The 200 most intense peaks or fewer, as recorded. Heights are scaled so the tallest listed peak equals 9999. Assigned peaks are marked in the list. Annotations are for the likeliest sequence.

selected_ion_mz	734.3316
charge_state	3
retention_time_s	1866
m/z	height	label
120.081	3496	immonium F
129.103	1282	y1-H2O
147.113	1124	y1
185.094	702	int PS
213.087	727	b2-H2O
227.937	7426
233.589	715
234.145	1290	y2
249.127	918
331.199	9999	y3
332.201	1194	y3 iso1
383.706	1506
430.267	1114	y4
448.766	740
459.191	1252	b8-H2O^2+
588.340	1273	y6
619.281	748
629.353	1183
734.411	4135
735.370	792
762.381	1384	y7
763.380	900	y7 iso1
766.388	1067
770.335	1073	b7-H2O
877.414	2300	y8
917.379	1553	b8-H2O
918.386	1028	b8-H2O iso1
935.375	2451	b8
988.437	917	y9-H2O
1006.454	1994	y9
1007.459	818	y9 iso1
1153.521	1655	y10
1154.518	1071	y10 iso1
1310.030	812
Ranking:
1. ETAQKDDM[Oxidation]IFEDC[Propionamide]GTVPSK | 0.90
Mods: oxidation on M8 and propionamide on C13
Elemental formula: C91H145N23O36S2
Theoretical neutral mass: 2199.9664 Da
Mass error: +3.0 ppm
Backbone bonds with an ion: 10 of 18
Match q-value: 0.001
Species: Heterocephalus glaber
Observed mass: 2199.973 Da

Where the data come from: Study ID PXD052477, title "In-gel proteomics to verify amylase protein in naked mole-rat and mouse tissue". The study's record names Mus musculus and Heterocephalus glaber. Conditions of this sample: extract: in-gel tryptic digest. Peptides were produced with trypsin as the protease. For these measurements the instrument was Orbitrap Exploris 480 and fragmentation was done by HCD.